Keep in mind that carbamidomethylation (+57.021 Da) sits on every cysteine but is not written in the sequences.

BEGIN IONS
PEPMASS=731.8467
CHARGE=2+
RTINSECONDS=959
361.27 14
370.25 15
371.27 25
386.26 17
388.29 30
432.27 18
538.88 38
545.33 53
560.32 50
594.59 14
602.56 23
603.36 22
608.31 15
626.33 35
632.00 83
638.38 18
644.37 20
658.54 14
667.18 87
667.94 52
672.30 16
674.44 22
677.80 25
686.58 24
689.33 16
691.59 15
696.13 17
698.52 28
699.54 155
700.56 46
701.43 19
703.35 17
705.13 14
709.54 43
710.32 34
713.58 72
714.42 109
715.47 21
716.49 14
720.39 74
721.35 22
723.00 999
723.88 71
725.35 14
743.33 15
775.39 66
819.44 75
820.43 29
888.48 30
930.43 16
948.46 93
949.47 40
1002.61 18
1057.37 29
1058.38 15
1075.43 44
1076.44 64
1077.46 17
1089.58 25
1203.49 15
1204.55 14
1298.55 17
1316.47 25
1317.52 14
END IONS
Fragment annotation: y3 +QIK 388.29, y5 +GD 560.32, y6 +C 720.39, y7 +V 819.44, y8 +E 948.46, y9++ +K 538.88, y11++ +GE 632.00, y12++ +A 667.18, b6 644.37, b7 +V 743.33, b10 +CGD 1075.43, b11 +Q 1203.49, y3-NH3 371.27, b6-H2O 626.33, b10-H2O 1057.37, parent-H2O++ 723.00, y6 13C 721.35, y7 13C 820.43, y8 13C 949.47
Proposed sequence: EAGEKEVCGDQIK
Posterior probability: 99%
Alternative assignments: none
Calculated mass: 1461.6770 Da
Matched intensity: 56%
Termini: one end was not made by the enzyme
Order taken from the database: G3-E4, G9-D10, I12-K13

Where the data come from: Sample details: run type: standard; material: synthetic tryptic peptide pool. Spectra were acquired by CID fragmentation; the instrument was Orbitrap Fusion ETD. Fragment masses are of low resolution, good to about 0.5 m/z. Material: synthetic peptides.